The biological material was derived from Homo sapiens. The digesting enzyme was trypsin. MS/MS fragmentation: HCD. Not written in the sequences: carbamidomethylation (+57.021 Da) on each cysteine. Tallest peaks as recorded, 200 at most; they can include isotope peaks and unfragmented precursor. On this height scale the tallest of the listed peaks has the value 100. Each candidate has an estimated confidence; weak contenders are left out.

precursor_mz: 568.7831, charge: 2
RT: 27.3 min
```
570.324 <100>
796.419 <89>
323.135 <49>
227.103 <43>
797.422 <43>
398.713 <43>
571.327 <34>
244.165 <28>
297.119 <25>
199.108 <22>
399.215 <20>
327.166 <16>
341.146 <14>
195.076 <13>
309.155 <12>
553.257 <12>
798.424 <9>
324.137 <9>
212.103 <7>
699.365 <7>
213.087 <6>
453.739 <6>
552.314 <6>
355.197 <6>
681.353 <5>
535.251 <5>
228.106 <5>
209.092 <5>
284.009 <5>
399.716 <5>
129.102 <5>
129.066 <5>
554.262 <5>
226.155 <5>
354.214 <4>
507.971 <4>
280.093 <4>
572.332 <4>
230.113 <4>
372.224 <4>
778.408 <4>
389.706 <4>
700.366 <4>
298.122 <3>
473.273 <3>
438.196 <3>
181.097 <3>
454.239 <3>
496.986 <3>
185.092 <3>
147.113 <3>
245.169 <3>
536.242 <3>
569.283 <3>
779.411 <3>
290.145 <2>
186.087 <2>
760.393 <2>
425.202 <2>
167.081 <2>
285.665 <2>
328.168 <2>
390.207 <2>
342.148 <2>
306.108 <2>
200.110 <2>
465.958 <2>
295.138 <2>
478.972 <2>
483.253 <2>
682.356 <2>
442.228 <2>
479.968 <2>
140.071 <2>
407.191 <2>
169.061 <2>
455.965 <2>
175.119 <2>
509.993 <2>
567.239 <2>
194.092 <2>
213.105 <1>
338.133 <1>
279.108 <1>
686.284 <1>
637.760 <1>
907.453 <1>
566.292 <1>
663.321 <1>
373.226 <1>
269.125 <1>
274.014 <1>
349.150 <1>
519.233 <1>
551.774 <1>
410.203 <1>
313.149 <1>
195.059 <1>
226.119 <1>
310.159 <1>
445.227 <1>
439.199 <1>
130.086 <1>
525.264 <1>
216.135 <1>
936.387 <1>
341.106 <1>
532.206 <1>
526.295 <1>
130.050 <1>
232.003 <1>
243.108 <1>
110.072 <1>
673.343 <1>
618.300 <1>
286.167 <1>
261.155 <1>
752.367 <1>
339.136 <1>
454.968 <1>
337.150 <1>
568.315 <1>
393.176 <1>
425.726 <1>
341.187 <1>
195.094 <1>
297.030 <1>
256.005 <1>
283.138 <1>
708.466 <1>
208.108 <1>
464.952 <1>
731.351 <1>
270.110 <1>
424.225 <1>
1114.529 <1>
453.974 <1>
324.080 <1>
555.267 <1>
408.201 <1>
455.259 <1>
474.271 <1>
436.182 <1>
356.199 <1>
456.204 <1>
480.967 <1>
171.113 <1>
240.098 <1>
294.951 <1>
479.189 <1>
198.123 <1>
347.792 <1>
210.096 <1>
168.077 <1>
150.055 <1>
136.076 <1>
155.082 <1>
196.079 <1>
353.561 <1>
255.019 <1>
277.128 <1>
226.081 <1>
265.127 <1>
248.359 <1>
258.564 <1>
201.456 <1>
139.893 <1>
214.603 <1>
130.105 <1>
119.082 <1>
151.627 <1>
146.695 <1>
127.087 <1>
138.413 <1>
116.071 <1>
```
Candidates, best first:
  [Gln->pyro-Glu]-QTQPEPTQPK (very high)
Mods: cyclisation to pyroglutamate on the N-terminus
Molecular formula: C49H77N13O18
Precursor mass error: +0.6 ppm
Protein's organism: Homo sapiens
Observed mass: 1135.552 Da
Stretches of unproven order: Q1-T2
Labelled peaks: y(7) at 796.419 | b(3)-H2O at 323.135 | int. PE at 227.103 | y(7) iso1 at 797.422 | y(7)++ at 398.713 | y(2) at 244.165 | int. PT at 199.108 | y(7)++ iso1 at 399.215 | int. TQP at 327.166 | b(3) at 341.146 | b(2)-H2O at 195.076 | int. TQP-H2O at 309.155 | y(7) iso2 at 798.424 | b(3)-H2O iso1 at 324.137 | int. TQ-H2O at 212.103 | y(6) at 699.365 | b(2) at 213.087 | y(8)-H2O++ at 453.739 | y(5)-H2O at 552.314 | y(3)-NH3 at 355.197 | y(6)-H2O at 681.353 | int. PE iso1 at 228.106 | int. PE-H2O at 209.092 | y(7)++ iso2 at 399.716 | y(1)-H2O at 129.102 | y(2)-H2O at 226.155 | y(3)-H2O at 354.214 | int. TQ at 230.113 | y(3) at 372.224 | y(7)-H2O at 778.408 | y(7)-H2O++ at 389.706 | y(6) iso1 at 700.366 | y(4) at 473.273 | b(4) at 438.196 | int. PT-H2O at 181.097 | y(8)-H2O++ iso1 at 454.239 | a(2) at 185.092 | y(1) at 147.113 | y(2) iso1 at 245.169 | y(7)-H2O iso1 at 779.411 | int. PEPT at 425.202 | y(5)++ at 285.665 | int. TQP iso1 at 328.168 | y(7)-H2O++ iso1 at 390.207 | b(3) iso1 at 342.148 | int. PT iso1 at 200.110 | y(6)-H2O iso1 at 682.356 | int. TQ-H2O iso1 at 213.105 | y(8)-NH3 at 907.453 | y(3) iso1 at 373.226 | a(4) at 410.203 | a(3) at 313.149 | int. QP at 226.119 | int. TQP-H2O iso1 at 310.159 | b(4) iso1 at 439.199 | y(1)-NH3 at 130.086 | y(5)++ iso1 at 286.167 | y(4)-H2O at 455.259 | y(3)-NH3 iso1 at 356.199 | int. PT-CO at 171.113 | int. QP-CO at 198.123 | int. PE-H2O iso1 at 210.096 | b(2)-H2O iso1 at 196.079 | y(1)-H2O iso1 at 130.105